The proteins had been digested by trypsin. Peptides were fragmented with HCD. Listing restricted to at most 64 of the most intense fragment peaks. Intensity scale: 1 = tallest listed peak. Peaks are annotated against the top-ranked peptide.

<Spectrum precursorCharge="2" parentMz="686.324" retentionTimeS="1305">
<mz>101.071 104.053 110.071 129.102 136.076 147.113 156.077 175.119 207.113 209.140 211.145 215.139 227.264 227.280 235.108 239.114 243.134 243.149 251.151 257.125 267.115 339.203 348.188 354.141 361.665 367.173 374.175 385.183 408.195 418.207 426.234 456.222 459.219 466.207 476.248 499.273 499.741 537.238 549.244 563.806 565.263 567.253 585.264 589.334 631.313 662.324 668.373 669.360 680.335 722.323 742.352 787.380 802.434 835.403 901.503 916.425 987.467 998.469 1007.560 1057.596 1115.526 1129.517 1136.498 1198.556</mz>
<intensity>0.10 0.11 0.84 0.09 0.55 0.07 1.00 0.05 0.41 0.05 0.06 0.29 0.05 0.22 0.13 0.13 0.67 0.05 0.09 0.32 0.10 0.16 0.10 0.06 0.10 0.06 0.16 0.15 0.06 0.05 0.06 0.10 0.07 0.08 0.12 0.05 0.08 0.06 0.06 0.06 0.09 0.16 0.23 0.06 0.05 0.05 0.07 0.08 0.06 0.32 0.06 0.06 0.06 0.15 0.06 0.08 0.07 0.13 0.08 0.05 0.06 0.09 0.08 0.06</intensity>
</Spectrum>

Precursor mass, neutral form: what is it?
Subtract 1.00728 from the m/z and multiply the result by 2: 1370.633 Da.

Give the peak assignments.
101.071 = imm. Q, 104.053 = imm. M, 110.071 = imm. H, 136.076 = imm. Y, 156.077 = y1, 215.139 = a2, 239.114 = y2-H2O, 243.134 = b2, 251.151 = int(LH), 257.125 = y2, 361.665 = y6^2, 367.173 = y3-H2O, 374.175 = b3, 385.183 = y3, 408.195 = int(MYL), 418.207 = y7^2, 456.222 = y4, 466.207 = int(HEAQ), 499.741 = y8^2, 537.238 = b4, 565.263 = y9^2, 567.253 = y5-H2O, 585.264 = y5, 722.323 = y6, 787.380 = b6, 835.403 = y7, 916.425 = b7, 987.467 = b8, 998.469 = y8, 1115.526 = b9, 1129.517 = y9, 1198.556 = b10-H2O

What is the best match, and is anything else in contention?
#1 LEMYLHEAQTH, probability 99%

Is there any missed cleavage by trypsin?
Zero missed sites.